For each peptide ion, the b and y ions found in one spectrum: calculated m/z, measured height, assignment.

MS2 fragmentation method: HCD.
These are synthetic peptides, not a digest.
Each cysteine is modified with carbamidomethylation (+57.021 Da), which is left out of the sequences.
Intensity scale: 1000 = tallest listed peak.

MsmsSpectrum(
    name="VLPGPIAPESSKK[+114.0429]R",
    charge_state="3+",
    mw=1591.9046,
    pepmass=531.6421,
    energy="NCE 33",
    moz=np.array([175.119, 213.160, 316.696, 360.212, 417.257, 424.733, 473.259, 508.778, 545.352, 565.320, 613.846, 632.384, 642.357, 690.883, 719.416, 848.458, 945.511, 1016.548, 1129.632, 1283.707]),
    i=np.array([50, 170, 20, 90, 50, 20, 490, 610, 40, 160, 580, 60, 760, 510, 150, 80, 1000, 300, 50, 10]),
    label=["y1", "b2", "y4^2", "y5^2", "y2", "y6^2", "y7^2", "y8^2", "y3", "y9^2", "y10^2", "y4", "y11^2", "y12^2", "y5", "y6", "y7", "y8", "y9", "y11"]
)

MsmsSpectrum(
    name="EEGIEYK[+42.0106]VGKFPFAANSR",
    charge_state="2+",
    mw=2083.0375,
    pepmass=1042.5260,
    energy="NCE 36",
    moz=np.array([175.119, 259.092, 262.151, 316.114, 376.194, 429.198, 447.231, 518.268, 558.241, 665.337, 762.389, 909.458, 1037.553, 1094.574, 1193.643, 1363.748, 1526.811, 1655.854]),
    i=np.array([100, 110, 70, 270, 70, 120, 110, 110, 50, 70, 750, 460, 140, 1000, 600, 220, 140, 30]),
    label=["y1", "b2", "y2", "b3", "y3", "b4", "y4", "y5", "b5", "y6", "y7", "y8", "y9", "y10", "y11", "y12", "y13", "y14"]
)

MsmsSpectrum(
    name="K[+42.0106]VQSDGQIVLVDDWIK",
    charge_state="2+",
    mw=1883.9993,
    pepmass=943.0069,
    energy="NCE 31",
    moz=np.array([147.113, 260.197, 270.181, 398.240, 446.276, 485.272, 499.269, 561.303, 600.299, 657.320, 676.330, 775.398, 785.379, 888.483, 898.463, 987.551, 997.531, 1100.635, 1110.615, 1209.684, 1228.694, 1285.715, 1400.742, 1487.774, 1615.833, 1714.901]),
    i=np.array([150, 180, 1000, 630, 340, 80, 20, 460, 240, 70, 740, 540, 150, 940, 170, 850, 120, 520, 50, 20, 90, 540, 260, 590, 240, 60]),
    label=["y1", "y2", "b2", "b3", "y3", "b4", "b9^2", "y4", "b5", "b6", "y5", "y6", "b7", "y7", "b8", "y8", "b9", "y9", "b10", "b11", "y10", "y11", "y12", "y13", "y14", "y15"]
)

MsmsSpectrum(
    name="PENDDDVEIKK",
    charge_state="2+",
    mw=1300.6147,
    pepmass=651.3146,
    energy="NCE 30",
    moz=np.array([147.113, 227.103, 275.208, 341.146, 388.292, 456.173, 517.334, 538.267, 571.199, 578.262, 602.788, 616.403, 686.226, 731.430, 785.295, 846.457, 914.337, 961.484, 1027.422, 1075.527, 1155.516, 1204.569]),
    i=np.array([230, 670, 360, 150, 220, 190, 150, 90, 180, 20, 130, 230, 250, 180, 90, 220, 330, 190, 200, 1000, 50, 420]),
    label=["y1", "b2", "y2", "b3", "y3", "b4", "y4", "y9^2", "b5", "b10^2", "y10^2", "y5", "b6", "y6", "b7", "y7", "b8", "y8", "b9", "y9", "b10", "y10"]
)

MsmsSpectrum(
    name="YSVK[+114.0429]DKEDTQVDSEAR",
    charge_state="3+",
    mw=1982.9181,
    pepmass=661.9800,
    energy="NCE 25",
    moz=np.array([175.119, 246.156, 251.103, 338.667, 375.199, 402.696, 453.220, 462.231, 482.740, 540.254, 577.258, 590.778, 592.309, 639.302, 654.807, 676.326, 696.815, 704.341, 761.855, 804.385, 805.371, 817.884, 835.431, 867.419, 869.892, 905.432, 910.935, 964.473, 1020.459, 1079.500, 1180.548]),
    i=np.array([40, 160, 250, 40, 40, 40, 100, 230, 30, 120, 1000, 150, 120, 130, 540, 860, 320, 360, 180, 230, 80, 640, 30, 620, 70, 140, 460, 60, 80, 90, 80]),
    label=["y1", "y2", "b2", "y6^2", "y3", "y7^2", "y8^2", "y4", "b7^2", "b8^2", "y5", "b9^2", "b4", "y11^2", "b10^2", "y6", "y12^2", "b11^2", "b12^2", "y7", "b13^2", "y13^2", "b6", "y14^2", "b14^2", "y8", "y15^2", "b7", "y9", "b8", "b9"]
)